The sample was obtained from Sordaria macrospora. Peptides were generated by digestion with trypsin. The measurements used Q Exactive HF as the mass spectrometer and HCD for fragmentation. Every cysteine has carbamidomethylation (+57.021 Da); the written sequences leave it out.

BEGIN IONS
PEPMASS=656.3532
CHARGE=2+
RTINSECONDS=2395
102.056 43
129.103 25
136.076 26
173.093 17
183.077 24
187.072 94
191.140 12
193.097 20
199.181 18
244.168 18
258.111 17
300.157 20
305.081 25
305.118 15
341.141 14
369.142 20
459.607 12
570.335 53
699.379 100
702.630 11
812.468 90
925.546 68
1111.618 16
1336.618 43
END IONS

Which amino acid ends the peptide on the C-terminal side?
R, arginine.

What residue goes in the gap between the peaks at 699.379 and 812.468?
A gap of 113.089 fits leucine or isoleucine (L/I), residue mass 113.084.

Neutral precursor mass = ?
That works out to 1310.692 Da: (m/z − 1.00728) × 2.

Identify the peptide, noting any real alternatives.
* EAGELIEAGLGPR (99%)

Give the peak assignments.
[(570.34, "y_6"), (699.38, "y_7"), (812.47, "y_8"), (925.55, "y_9"), (1111.62, "y_11"), (258.11, "b_3"), (183.08, "b_2-H2O"), (369.14, "b_4-H2O"), (102.06, "a_1"), (173.09, "a_2"), (187.07, "internal GE"), (300.16, "internal GEL")]

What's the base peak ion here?
Peak m/z 699.379 -> y_7: the last 7 residues (EAGLGPR), charge 1+.

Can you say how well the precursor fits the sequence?
The theoretical m/z is 656.3488, which gives an error of +6.7 ppm.